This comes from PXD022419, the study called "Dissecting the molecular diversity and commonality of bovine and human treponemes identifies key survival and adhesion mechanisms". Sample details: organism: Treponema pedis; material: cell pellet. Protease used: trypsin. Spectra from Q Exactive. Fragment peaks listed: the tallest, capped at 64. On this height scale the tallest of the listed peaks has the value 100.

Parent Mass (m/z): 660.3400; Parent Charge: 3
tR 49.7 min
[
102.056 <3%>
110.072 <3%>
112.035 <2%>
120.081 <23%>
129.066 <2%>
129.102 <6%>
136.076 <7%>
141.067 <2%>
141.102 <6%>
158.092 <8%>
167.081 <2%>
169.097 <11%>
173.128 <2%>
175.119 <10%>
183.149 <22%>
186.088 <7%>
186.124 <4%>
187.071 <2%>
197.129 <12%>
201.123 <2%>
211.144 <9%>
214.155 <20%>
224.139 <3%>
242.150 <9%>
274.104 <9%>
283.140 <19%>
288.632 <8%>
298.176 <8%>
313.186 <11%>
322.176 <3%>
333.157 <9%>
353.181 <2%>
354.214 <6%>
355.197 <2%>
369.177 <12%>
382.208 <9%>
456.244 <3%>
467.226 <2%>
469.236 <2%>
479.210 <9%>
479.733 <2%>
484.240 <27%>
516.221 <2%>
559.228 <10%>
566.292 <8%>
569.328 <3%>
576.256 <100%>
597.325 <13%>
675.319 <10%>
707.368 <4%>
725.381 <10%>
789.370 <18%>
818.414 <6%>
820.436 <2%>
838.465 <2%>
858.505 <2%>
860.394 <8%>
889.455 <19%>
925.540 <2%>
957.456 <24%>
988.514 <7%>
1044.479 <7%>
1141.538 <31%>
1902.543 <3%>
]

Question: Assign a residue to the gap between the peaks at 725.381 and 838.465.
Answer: Spacing 113.084 -> leucine or isoleucine (L/I), residue mass 113.084.

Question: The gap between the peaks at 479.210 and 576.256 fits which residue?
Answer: With a residue mass of 97.053, proline (P) matches the gap of 97.046.

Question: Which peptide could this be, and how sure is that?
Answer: QLPISGEIPSPANVPSGC[Carbamidomethyl]R, 0.99

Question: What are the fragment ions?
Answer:
- 175.119: y1+
- 479.210: y4+
- 576.256: y5+
- 288.632: y5++
- 675.319: y6+
- 789.370: y7+
- 860.394: y8+
- 957.456: y9+
- 1044.479: y10+
- 1141.538: y11+
- 242.150: b2+
- 725.381: b7+
- 838.465: b8+
- 158.092: y1-NH3+
- 559.228: y5-NH3+
- 224.139: b2-H2O+
- 322.176: b3-NH3+
- 707.368: b7-H2O+
- 214.155: a2+
- 141.102: int. PA-CO
- 169.097: int. PA
- 173.128: int. IS-CO
- 183.149: int. LP-CO
- 186.088: int. AN
- 187.071: int. GE
- 197.129: int. VP
- 201.123: int. IS
- 211.144: int. LP
- 274.104: int. SGE
- 283.140: int. PAN
- 298.176: int. PIS
- 353.181: int. PSPA
- 355.197: int. PISG
- 382.208: int. PANV
- 467.226: int. PSPAN
- 484.240: int. PISGE
- 566.292: int. PSPANV
- 597.325: int. PISGEI
- 102.056: imm E

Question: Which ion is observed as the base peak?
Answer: It is y5+ at m/z 576.256: the last 5 residues (PSGCR), charge 1+.

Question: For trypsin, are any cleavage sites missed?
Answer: No missed cleavages.

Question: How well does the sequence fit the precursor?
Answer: Theory gives m/z 660.3387; the error is then +2.0 ppm.